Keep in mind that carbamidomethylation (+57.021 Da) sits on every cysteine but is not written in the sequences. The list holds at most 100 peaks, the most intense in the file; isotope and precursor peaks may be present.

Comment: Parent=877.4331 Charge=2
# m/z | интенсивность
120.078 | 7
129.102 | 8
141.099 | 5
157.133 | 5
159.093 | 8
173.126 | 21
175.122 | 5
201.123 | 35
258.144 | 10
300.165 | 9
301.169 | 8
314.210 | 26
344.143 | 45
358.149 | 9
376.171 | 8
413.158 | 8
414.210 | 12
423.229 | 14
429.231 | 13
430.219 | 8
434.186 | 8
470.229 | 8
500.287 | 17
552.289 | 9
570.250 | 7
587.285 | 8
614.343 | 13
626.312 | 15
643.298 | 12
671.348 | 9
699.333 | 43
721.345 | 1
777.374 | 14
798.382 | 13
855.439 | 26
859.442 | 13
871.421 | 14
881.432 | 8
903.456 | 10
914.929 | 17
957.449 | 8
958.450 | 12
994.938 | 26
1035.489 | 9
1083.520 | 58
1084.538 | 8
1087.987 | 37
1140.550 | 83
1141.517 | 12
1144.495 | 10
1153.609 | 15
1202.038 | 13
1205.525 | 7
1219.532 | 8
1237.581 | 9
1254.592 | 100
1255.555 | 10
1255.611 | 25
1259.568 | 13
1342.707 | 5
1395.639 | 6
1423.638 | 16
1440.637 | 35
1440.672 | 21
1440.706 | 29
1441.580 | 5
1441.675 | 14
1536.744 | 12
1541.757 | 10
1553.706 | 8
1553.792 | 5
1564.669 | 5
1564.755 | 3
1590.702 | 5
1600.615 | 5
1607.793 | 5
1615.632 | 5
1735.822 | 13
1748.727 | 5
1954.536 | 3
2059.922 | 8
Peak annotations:
- 129.102: y1-H2O
- 159.093: imm(W)
- 173.126: a2
- 201.123: b2
- 258.144: y2-H2O
- 314.210: b3
- 423.229: y3
- 500.287: b4
- 614.343: b5
- 671.348: b6
- 699.333: y5
- 777.374: y13^2+
- 855.439: y7
- 881.432: b8-H2O
- 1083.520: y9
- 1140.550: y10
- 1237.581: y11-NH3
- 1254.592: y11
- 1423.638: y12-NH3
- 1440.672: y12
- 1441.675: y12 iso1
- 1536.744: y13-NH3
- 1590.702: b14-NH3
- 1607.793: b14
Possible sequences:
1) TVIWNGPMGVFEFEK [99%]
PTMs: none | Theoretical neutral mass: 1752.8545 Da | Bonds covered: 9 of 14 | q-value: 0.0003 | Neutral mass: 1752.852 Da

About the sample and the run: Sample conditions: organism: Hordeum vulgare; strain: Golden Promise; material: embryo; extract: phosphopeptide enrichment (HAMMOC, titania). Enzymatic digestion was performed using trypsin. Source instrument: TripleTOF 5600.